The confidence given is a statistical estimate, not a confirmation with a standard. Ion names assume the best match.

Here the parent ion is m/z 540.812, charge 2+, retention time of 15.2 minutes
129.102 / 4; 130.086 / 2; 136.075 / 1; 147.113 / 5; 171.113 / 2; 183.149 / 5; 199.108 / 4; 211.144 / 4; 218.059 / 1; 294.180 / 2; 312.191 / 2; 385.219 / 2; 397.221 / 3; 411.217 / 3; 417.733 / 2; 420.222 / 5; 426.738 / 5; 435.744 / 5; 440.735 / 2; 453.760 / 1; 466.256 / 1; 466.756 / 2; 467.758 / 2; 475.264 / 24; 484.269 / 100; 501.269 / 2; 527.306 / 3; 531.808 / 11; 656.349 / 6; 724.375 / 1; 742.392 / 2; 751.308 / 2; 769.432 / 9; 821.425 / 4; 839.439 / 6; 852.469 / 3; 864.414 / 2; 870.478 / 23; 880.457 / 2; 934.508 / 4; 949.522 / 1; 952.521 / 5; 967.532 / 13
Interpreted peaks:
mz,ion
147.113,y1+ +K
527.306,y4+ +RSH
656.349,y5+ +E
769.432,y6+ +I
385.219,y6++
870.478,y7+ +T
435.744,y7++
967.532,y8+ +P
484.269,y8++
211.144,b2+ +IP
312.191,b3+ +T
934.508,b8+
467.758,b8++
129.102,y1-H2O+
130.086,y1-NH3+
852.469,y7-H2O+
426.738,y7-H2O++
949.522,y8-H2O+
475.264,y8-H2O++
294.180,b3-H2O+
183.149,a2+
531.808,precursor-H2O++
171.113,int PT-CO
199.108,int PT
Peptide: IPTIERSHK
Match probability: 99%
Explained intensity: 83% | Neutral mass: 1079.609 Da

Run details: Sample conditions: run type: standard. How were the ions fragmented? By HCD. These are synthetic peptides, not a digest.